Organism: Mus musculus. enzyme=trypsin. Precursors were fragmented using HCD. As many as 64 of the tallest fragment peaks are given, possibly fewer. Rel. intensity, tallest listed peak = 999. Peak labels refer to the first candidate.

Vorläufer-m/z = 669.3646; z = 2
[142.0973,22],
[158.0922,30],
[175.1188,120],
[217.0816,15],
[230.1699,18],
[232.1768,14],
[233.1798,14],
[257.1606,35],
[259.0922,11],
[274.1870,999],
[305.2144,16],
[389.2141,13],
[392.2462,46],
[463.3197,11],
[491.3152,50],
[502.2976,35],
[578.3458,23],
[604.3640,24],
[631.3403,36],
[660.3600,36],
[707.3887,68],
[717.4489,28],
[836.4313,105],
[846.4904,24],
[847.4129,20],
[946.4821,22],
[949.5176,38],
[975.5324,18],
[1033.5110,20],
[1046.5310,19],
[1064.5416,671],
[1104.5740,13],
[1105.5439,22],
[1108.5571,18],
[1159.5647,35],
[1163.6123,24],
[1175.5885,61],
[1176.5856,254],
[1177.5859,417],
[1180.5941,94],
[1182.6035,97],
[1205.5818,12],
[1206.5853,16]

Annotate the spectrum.
175.1188 is y1; 274.1870 is y2; 389.2141 is y3; 502.2976 is y4; 631.3403 is y5; 847.4129 is y7; 946.4821 is y8; 392.2462 is b1; 491.3152 is b2; 578.3458 is b3; 707.3887 is b4; 836.4313 is b5; 949.5176 is b6; 1064.5416 is b7; 1163.6123 is b8; 158.0922 is y1-NH3; 257.1606 is y2-NH3; 1046.5310 is b7-H2O; 463.3197 is a2; 660.3600 is precursor-H2O++; 217.0816 is SE internal; 259.0922 is EE internal; 305.2144 is whole tag

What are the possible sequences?
(+304.21)-SVSEELDVR (very high)

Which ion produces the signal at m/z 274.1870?
The identity of the m/z 274.1870 peak is y2: the last 2 residues (VR), charge 1+.

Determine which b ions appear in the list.
b1, b2, b3, b4, b5, b6, b7 and b8.

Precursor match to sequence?
The calculated m/z is 669.3652, so the error is -0.9 ppm.